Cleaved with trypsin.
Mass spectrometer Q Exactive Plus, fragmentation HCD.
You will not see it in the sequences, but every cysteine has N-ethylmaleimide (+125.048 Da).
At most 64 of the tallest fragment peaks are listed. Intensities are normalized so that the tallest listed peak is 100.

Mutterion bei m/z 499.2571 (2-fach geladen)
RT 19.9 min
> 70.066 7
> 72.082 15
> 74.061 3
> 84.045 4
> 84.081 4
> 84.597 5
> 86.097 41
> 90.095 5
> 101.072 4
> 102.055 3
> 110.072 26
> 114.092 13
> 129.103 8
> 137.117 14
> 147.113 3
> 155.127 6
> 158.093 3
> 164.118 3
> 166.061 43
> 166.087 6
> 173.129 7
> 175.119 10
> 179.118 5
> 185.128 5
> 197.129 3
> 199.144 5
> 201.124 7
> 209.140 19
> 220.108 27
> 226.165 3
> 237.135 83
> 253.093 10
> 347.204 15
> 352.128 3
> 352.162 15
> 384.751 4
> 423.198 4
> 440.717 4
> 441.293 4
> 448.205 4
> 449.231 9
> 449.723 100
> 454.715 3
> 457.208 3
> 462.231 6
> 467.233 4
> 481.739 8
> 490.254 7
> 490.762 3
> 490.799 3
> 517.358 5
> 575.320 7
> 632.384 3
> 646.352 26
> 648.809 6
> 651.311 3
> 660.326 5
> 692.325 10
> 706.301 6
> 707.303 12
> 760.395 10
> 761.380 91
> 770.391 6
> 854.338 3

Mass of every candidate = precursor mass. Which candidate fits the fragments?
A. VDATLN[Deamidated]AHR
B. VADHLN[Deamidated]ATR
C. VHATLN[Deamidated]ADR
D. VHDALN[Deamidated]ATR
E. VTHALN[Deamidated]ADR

VHDALN[Deamidated]ATR (D).

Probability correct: 0.99
Peak annotations:
y1 +R 175.119
y3 +AT 347.204
y4 +N[Deamidated] 462.231
y5 +L 575.320
y6 +A 646.352
y7 +D 761.380
y8²⁺ +H 449.723
b2 +VH 237.135
b3 +D 352.162
b4 +A 423.198
b6 +LN[Deamidated] 651.311
y1-NH3 158.093
y8-H2O²⁺ 440.717
a2 209.140
precursor-H2O²⁺ 490.254
int AL 185.128
int HD 253.093
imm. V 72.082
imm. T 74.061
imm. L/I 86.097
imm. H 110.072